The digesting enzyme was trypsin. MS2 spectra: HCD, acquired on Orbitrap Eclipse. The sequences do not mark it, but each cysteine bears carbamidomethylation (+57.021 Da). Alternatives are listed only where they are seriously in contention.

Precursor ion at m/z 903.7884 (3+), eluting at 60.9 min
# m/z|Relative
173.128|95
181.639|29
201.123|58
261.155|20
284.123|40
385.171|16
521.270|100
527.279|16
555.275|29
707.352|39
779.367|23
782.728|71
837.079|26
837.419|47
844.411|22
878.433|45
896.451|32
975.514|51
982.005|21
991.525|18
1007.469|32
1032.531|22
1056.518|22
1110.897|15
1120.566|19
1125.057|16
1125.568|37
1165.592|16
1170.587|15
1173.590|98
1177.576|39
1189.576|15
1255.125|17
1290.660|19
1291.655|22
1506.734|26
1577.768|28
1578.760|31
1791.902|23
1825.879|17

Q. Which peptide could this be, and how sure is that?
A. SIYPGETGITLATDLGIYHWPYNK, 99%

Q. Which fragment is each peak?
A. y2 = 261.155 | y4 = 521.270 | y5 = 707.352 | y6 = 844.411 | y7 = 1007.469 | y8 = 1120.566 | y9 = 1177.576 | y10 = 1290.660 | y12 = 1506.734 | y13 = 1577.768 | y15 = 1791.902 | y15++ = 896.451 | y20++ = 1125.057 | y21++ = 1173.590 | y21+++ = 782.728 | y22++ = 1255.125 | y22+++ = 837.079 | b2 = 201.123 | y14-NH3++ = 837.419 | a2 = 173.128 | int PGE = 284.123 | int PGET = 385.171 | int PGETGI = 555.275 | y20++ isotope = 1125.568 | y10 isotope = 1291.655 | y13 isotope = 1578.760